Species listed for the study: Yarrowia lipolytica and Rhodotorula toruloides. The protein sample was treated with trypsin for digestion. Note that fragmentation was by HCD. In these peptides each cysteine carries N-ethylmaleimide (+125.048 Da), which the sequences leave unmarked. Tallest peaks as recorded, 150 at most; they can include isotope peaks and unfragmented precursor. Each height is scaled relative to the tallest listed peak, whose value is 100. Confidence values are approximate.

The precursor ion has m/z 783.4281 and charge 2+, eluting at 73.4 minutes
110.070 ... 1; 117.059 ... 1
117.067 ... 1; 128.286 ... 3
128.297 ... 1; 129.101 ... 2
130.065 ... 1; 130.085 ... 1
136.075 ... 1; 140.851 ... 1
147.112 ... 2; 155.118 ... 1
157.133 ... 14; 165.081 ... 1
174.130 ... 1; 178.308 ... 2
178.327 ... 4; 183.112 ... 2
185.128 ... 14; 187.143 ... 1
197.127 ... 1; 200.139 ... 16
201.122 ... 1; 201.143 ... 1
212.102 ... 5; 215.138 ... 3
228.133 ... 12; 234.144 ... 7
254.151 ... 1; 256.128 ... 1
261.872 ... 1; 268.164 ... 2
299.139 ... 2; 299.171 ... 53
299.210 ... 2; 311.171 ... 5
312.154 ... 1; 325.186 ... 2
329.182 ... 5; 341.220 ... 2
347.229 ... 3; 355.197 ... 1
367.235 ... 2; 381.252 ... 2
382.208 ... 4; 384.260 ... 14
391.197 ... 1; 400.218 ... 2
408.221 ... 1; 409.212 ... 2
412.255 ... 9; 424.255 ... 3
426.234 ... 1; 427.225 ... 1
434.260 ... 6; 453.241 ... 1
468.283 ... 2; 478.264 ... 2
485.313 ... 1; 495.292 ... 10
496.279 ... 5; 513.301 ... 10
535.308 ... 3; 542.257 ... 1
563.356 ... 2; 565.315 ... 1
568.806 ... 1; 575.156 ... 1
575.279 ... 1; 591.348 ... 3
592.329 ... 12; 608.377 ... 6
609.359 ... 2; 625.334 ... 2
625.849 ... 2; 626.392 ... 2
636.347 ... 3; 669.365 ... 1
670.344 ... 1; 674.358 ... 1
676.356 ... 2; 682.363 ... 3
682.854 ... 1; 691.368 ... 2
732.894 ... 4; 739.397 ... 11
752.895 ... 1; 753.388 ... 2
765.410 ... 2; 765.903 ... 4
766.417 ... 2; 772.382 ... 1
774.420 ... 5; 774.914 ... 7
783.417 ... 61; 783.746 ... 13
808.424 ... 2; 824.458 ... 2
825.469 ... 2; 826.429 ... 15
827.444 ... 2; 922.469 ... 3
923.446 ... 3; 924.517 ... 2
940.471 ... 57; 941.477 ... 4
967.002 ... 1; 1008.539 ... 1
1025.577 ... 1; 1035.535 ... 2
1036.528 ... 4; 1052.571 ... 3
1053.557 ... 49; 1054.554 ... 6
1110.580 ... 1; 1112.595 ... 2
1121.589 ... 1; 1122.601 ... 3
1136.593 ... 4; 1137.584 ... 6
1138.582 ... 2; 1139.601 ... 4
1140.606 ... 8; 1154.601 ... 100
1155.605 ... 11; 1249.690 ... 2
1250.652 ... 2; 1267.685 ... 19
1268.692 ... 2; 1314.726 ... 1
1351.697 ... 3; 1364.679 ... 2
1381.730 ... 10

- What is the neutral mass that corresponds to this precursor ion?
  Neutral mass = 2 × (m/z − 1.00728) = 1564.842 Da.

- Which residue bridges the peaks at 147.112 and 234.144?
  The peaks are 87.032 apart, matching serine (S) with residue mass 87.032.

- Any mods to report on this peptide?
  Nope.

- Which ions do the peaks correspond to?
  147.112 [y1 +K], 234.144 [y2 +S], 347.229 [y3 +L], 434.260 [y4 +S], 535.308 [y5 +T], 592.329 [y6 +G], 739.397 [y7 +F], 826.429 [y8 +S], 940.471 [y9 +N], 1053.557 [y10 +I], 1154.601 [y11 +T], 1267.685 [y12 +I], 1381.730 [y13 +N], 691.368 [y13^2+], 185.128 [b2 +AL], 299.171 [b3 +N], 412.255 [b4 +I], 513.301 [b5 +T], 626.392 [b6 +I], 129.101 [y1-H2O], 130.085 [y1-NH3], 808.424 [y8-H2O], 922.469 [y9-H2O], 923.446 [y9-NH3], 1035.535 [y10-H2O], 1036.528 [y10-NH3], 1136.593 [y11-H2O], 1137.584 [y11-NH3], 1250.652 [y12-NH3], 682.363 [y13-H2O^2+], 682.854 [y13-NH3^2+], 495.292 [b5-H2O], 496.279 [b5-NH3], 608.377 [b6-H2O], 609.359 [b6-NH3], 157.133 [a2], 384.260 [a4], 774.420 [p-H2O^2+], 774.914 [p-NH3^2+], 183.112 [int(SL-H2O)], 187.143 [int(IT-CO)], 197.127 [int(IT-H2O)], 200.139 [int(LN-CO)], 201.122 [int(SL)], 215.138 [int(IT)], 228.133 [int(LN)], 311.171 [int(NIT-H2O)], 329.182 [int(NIT)], 341.220 [int(LNI)], 201.143 [int(LN-CO) iso1], 941.477 [y9 iso1], 1054.554 [y10 iso1], 1138.582 [y11-NH3 iso1], 1155.605 [y11 iso1], 1268.692 [y12 iso1]

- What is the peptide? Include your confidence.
  ALNITINSFGTSLSK
ID confidence: 99%
Other candidates: none